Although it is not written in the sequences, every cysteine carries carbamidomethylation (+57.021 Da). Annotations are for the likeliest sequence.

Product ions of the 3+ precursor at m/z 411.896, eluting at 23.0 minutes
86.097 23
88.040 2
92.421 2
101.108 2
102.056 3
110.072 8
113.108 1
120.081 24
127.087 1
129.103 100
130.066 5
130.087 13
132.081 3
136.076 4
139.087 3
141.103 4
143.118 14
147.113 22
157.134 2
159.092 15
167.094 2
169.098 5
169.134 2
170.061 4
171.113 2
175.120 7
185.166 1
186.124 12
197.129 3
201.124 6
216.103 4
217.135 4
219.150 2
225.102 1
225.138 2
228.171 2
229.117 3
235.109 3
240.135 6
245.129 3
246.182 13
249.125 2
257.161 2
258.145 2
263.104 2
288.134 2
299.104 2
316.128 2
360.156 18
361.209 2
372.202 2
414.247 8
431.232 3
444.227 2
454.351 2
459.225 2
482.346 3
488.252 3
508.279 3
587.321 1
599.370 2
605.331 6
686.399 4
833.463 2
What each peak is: 147.113 = y1 +K, 246.182 = y2 +V, 361.209 = y3 +D, 508.279 = y4 +F, 605.331 = y5 +P, 186.124 = b2 +GK, 372.202 = b3 +W, 129.103 = y1-H2O, 130.087 = y1-NH3, 228.171 = y2-H2O, 587.321 = y5-H2O, 169.098 = b2-NH3, 360.156 = internal PFD, 444.227 = internal KWE, 459.225 = internal PFDV, 488.252 = internal KPFD, 88.040 = imm D, 101.108 = imm K, 102.056 = imm E, 120.081 = imm F, 159.092 = imm W
Sequences that fit:
  GKWEKPFDVK (confidence 99%)
Elemental formula: C59H88N14O15
Calculated monoisotopic mass: 1232.6554 Da
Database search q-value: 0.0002

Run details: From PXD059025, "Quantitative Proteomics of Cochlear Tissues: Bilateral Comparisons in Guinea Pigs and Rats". The study's record names Rattus norvegicus and Cavia porcellus. Experimental condition: run type: fraction series; material: cochlea (whole tissue); health: healthy; extract: SDS-PAGE in-gel trypsin digest; fraction: gel slice 4. Enzymatic digestion was performed using trypsin. Run on Q Exactive, fragmented with HCD.